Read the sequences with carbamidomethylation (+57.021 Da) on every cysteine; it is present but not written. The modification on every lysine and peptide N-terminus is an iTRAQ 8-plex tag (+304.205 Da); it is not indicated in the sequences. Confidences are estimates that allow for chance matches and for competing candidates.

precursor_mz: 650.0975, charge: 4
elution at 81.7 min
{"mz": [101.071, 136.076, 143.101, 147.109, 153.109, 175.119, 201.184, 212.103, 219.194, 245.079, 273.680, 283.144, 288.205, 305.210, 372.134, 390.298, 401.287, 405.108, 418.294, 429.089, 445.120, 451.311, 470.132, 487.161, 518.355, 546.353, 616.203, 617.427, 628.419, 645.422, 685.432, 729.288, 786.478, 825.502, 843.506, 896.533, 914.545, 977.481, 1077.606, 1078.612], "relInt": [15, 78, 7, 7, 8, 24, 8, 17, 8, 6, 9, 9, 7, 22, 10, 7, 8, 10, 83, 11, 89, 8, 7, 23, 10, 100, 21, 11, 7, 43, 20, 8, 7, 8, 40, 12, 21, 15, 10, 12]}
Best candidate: IQVPNCDEIFYAGTGNLLLR
Probability correct: 99%
Not ruled out: -
Modifications: only the fixed ones | Precursor error: -0.7 ppm | Matched intensity: 78% | Observed mass: 2596.361 Da
Matched peaks: 175.119 = y1+, 288.205 = y2+, 401.287 = y3+, 628.419 = y5+, 685.432 = y6+, 786.478 = y7+, 843.506 = y8+, 914.545 = y9+, 1077.606 = y10+, 418.294 = b1+, 546.353 = b2+, 645.422 = b3+, 825.502 = y8-H2O+, 896.533 = y9-H2O+, 390.298 = a1+, 518.355 = a2+, 617.427 = a3+, 212.103 = internal-PN, 245.079 = internal-DE, 372.134 = internal-PNC, 405.108 = internal-CDE, 487.161 = internal-PNCD, 616.203 = internal-PNCDE, 729.288 = internal-PNCDEI, 101.071 = Imm-Q, 136.076 = Imm-Y, 305.210 = tag ion, 1078.612 = y10+ iso1

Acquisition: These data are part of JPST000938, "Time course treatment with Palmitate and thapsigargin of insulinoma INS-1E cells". The origin of the sample is Rattus rattus. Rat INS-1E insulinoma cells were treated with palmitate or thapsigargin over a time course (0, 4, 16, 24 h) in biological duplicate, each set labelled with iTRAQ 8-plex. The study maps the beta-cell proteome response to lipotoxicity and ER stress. The sample: material: INS-1E insulinoma cells; strain: INS-1E. The sample was digested using trypsin. How were the spectra acquired? On LTQ Orbitrap Velos, using HCD.